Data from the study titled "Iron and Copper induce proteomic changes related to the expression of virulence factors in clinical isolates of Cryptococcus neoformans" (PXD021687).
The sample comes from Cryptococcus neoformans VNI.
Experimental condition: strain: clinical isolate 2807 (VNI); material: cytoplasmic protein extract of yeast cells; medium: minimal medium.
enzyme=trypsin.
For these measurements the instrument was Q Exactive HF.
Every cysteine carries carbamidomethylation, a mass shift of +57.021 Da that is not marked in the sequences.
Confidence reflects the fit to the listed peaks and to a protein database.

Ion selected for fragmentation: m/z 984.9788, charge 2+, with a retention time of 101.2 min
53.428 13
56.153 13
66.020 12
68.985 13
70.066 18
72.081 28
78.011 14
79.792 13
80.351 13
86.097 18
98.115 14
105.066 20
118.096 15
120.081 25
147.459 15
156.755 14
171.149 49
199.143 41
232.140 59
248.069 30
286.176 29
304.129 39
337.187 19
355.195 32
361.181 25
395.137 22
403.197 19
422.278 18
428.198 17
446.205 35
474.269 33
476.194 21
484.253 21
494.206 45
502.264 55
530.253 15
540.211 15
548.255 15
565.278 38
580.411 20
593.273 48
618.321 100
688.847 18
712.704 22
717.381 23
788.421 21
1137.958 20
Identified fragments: {"P immonium": 70.066, "V immonium": 72.081, "L/I immonium": 86.097, "F immonium": 120.081, "a2": 171.149, "b2": 199.143, "y2": 232.140, "SC internal": 248.069, "b3": 286.176, "y3": 361.181, "SCF internal": 395.137, "FPTG internal": 403.197, "b4-H2O": 428.198, "b4": 446.205, "y4": 474.269, "VSCF internal": 494.206, "a5": 565.278, "b5": 593.273, "y6": 618.321, "y14++": 688.847, "y7": 717.381, "y8": 788.421}
Peptide candidates: {"VVSCFPTGDAFAVGSIEGR": 0.99}
Modifications: only the fixed ones; Theoretical neutral mass: 1967.9411 Da; Mass error: +1.0 ppm; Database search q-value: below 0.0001; Measured neutral mass: 1967.943 Da; Residues whose order the peaks leave open: P6-F11, G14-S15, G18-R19